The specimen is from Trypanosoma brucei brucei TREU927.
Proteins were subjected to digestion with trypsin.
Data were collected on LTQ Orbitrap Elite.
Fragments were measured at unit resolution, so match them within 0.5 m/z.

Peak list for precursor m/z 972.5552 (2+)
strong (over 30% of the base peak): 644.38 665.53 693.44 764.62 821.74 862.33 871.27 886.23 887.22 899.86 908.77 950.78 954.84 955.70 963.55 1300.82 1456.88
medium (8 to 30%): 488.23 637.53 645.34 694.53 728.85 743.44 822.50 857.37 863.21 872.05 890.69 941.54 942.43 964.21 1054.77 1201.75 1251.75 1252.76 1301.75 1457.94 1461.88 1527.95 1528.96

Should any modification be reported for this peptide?
No.

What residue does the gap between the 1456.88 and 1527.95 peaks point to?
A difference of 71.07 is observed; it matches alanine (A), residue mass 71.04.

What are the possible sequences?
RPTKPIPTYFVGVANVGK
Confidence: confident, 99%

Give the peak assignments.
488.23,y5
644.38,y7
645.34,y7+i
665.53,a6
693.44,b6
694.53,b6+i
743.44,y8
764.62,b14²⁺
821.74,b15²⁺
871.27,b16²⁺
890.69,y9 or b17-H2O²⁺
963.55,prec-H2O²⁺
1054.77,b9
1201.75,b10
1251.75,y12
1252.76,y12+i
1300.82,b11
1301.75,b11+i
1456.88,b13
1457.94,b13+i
1461.88,y14
1527.95,b14

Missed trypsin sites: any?
Zero missed sites.

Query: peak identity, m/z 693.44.
m/z 693.44 is identified as b6, representing the first 6 residues (RPTKPI), charge 1+.

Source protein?
Uncharacterized protein (Tb06.4M18.770, Q584S1), residues 538 to 555.

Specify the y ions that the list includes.
y5, y7, y8, y12 and y14.